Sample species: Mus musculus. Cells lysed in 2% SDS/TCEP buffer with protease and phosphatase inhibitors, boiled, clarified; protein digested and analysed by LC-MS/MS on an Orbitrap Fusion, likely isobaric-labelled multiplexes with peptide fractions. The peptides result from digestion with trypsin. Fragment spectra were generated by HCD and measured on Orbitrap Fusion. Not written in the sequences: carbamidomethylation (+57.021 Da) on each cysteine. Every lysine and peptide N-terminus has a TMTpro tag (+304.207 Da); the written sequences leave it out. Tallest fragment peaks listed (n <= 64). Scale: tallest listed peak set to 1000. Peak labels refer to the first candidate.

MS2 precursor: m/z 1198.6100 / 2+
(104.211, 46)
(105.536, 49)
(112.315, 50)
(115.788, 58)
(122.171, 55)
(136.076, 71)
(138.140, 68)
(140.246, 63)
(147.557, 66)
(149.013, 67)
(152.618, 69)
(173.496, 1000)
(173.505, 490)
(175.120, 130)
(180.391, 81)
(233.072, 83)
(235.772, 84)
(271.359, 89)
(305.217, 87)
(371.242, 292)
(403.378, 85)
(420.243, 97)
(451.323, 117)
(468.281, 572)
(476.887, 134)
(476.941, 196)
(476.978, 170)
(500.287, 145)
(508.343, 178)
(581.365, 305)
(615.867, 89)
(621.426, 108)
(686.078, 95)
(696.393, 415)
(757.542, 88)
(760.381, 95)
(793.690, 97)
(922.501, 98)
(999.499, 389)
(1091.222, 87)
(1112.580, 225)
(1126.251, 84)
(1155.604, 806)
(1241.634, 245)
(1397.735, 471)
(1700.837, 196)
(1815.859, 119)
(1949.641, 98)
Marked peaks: y1+ +R at 175.120, y3+ +PV at 371.242, y4+ +E at 500.287, y10+ at 1155.604, y12+ +LE at 1397.735, y15+ +STD at 1700.837, y16+ +D at 1815.859, b1+ +Y at 468.281, b2+ +I at 581.365, b3+ +D at 696.393, b6+ +STD at 999.499, b7+ +L at 1112.580, b8+ +E at 1241.634, imm Y at 136.076, whole tag at 305.217
Best match: YIDSTDLEPSTLQEEPVR [99%]
Modifications: only the fixed ones
Elemental formula: C98[13C]7H167N23[15N]2O38
Calculated mass: 2395.2079 Da
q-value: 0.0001
Protein: CTP synthase 1 (Ctps1, P70698)
Residues: 336-353